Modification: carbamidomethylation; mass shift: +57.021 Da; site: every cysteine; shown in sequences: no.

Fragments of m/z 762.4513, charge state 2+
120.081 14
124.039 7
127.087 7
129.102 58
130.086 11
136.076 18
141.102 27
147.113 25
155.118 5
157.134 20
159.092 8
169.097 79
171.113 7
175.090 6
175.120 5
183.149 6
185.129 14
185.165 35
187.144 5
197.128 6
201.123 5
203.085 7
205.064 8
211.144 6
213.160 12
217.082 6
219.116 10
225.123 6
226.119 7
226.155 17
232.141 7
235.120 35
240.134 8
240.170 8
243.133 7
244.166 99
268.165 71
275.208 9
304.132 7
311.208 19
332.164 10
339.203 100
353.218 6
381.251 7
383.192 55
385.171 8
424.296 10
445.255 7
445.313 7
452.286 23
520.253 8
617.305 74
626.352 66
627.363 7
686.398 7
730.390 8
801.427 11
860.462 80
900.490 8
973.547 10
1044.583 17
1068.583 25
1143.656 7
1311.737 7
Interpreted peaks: y1+ +K at 147.113; y2+ +P at 244.166; y6+ at 626.352; y8+ +PH at 860.462; y9+ +I at 973.547; y10+ +A at 1044.583; y11+ +V at 1143.656; y13+ +PA at 1311.737; b2+ +IV at 213.160; b4+ +PA at 381.251; y1-H2O+ at 129.102; y1-NH3+ at 130.086; y2-H2O+ at 226.155; a2+ at 185.165; int VPA at 268.165; int PAVA at 339.203; int PLGD at 383.192; int IPHP at 445.255; int PAVAI at 452.286; int PHPLGD at 617.305
Putative peptide: IVPAVAIPHPLGDPK
ID confidence: confident
Mods: none | Chemical formula: C72H118N18O18 | Theoretical neutral mass: 1522.8871 Da | Error: +0.6 ppm | Bond coverage: 8 of 14 | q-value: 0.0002 | Organism: Treponema denticola | Stretches of unproven order: I1-V2, P3-A4, P8-H9, P10-D13

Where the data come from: Origin (species): Treponema denticola ATCC 35405. Conditions of this sample: strain: ATCC 35405. Cleavage enzyme: trypsin. The spectra were recorded on Q Exactive.